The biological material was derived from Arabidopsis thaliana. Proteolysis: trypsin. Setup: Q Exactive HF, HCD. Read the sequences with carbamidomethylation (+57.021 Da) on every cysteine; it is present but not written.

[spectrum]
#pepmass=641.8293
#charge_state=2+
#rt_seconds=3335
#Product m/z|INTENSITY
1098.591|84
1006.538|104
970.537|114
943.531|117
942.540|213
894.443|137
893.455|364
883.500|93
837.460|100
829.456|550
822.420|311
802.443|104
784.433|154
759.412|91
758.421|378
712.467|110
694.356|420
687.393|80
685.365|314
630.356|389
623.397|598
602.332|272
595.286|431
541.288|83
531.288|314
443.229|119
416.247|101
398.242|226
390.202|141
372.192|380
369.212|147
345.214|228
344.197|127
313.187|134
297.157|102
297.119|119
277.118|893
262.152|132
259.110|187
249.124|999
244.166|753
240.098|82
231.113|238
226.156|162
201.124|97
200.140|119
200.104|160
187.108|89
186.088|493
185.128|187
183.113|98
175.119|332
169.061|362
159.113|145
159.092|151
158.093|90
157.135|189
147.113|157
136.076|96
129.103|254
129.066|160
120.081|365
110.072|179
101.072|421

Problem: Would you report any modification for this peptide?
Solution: Yes, it has oxidation on M8.

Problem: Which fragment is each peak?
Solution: 101.07 -> Q immonium, 120.08 -> F immonium, 158.09 -> y(1)-17, 175.12 -> y(1), 249.12 -> a(2), 259.11 -> b(2)-18, 262.15 -> y(2), 277.12 -> b(2), 313.19 -> int. LAQ, 344.20 -> y(3)-17, 372.19 -> b(3)-18, 390.20 -> b(3), 443.23 -> b(4)-18, 531.29 -> y(5)-64, 595.29 -> y(5), 630.36 -> y(6)-64, 694.36 -> y(6), 758.42 -> y(7)-64, 822.42 -> y(7), 829.46 -> y(8)-64, 893.46 -> y(8), 942.54 -> y(9)-64, 1006.54 -> y(9)

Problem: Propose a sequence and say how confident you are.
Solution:
1) EFLAQVSM(+15.99)VSR	0.99